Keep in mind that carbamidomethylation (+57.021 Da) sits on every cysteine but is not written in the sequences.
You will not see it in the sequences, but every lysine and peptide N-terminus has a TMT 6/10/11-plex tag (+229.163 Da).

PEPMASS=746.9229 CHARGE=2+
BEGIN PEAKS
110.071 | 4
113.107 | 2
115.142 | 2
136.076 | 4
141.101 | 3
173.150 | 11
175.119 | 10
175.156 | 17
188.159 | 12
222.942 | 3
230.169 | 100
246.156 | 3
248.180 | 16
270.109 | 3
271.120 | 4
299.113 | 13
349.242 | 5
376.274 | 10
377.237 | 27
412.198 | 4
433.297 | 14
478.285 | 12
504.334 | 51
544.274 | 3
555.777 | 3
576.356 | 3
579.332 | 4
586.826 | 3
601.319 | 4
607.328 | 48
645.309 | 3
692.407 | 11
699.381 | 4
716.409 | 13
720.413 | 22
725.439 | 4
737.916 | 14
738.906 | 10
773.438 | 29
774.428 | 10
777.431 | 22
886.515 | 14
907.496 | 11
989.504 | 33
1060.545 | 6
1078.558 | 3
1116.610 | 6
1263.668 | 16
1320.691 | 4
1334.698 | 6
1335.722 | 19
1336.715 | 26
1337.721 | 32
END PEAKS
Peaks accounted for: no assignments
Likeliest peptide: unknown

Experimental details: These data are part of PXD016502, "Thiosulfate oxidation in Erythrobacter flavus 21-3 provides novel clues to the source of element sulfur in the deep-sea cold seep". Species sampled: Qipengyuania flava. Cells lysed in 8 M urea with sonication, reduced, alkylated and digested with trypsin; TMT labelled; high-pH reversed-phase fractionation into 18 fractions; nanoLC-MS/MS on a Q Exactive Plus with an EASY-nLC 1000. Sample conditions: strain: 21-3; genome: CP032228; material: cells; genotype: wild type; medium: 2216E marine broth in artificial seawater. The peptides come from proteins digested with trypsin. MS/MS on Q Exactive Plus, fragmentation by HCD.